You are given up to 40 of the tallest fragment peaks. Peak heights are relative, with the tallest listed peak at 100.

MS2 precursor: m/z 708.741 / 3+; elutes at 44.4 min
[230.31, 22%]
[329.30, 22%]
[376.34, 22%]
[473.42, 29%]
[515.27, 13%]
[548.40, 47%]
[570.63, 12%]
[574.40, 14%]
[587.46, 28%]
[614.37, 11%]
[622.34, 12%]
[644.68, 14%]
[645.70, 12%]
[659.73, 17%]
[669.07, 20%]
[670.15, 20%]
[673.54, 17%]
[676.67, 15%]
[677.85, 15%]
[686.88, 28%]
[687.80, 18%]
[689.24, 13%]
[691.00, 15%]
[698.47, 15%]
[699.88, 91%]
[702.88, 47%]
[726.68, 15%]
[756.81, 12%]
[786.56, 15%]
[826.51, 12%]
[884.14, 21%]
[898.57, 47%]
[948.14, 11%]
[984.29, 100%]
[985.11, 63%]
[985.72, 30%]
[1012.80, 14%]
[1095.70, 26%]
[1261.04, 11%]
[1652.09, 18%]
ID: [TMT6plex]-VSGTVISRPPGQENPK[TMT6plex]
Estimated confidence: 99%
Modified residues: a TMT 6/10/11-plex tag on the N-terminus and a TMT 6/10/11-plex tag on K16; Formula: C87[13C]8H160N24[15N]2O28; Matched intensity: 41%; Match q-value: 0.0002; Organism: Mus musculus; Measured neutral mass: 2123.201 Da
Annotation:
329.30 b1+
376.34 y1+
473.42 y2+ or b3+
515.27 b8++
548.40 y8++
570.63 y14+++
574.40 b4+
587.46 y3+
670.15 y10++
673.54 b5+
698.47 y4-H2O+
702.88 p-H2O+++
726.68 y11++
786.56 b6+
898.57 y15++
1095.70 y8+
1652.09 y13+ or b14+

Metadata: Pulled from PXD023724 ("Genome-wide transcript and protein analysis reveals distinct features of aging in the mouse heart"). The origin of the sample is Mus musculus. Conditions of this sample: strain: Diversity Outbred; material: heart; mixed in run: 10 mice of ages 6, 12 and 18 months, both sexes. Proteins were cut into peptides with trypsin. Data were collected with CID fragmentation on Orbitrap Fusion. Fragments were measured at unit resolution, so match them within 0.5 m/z.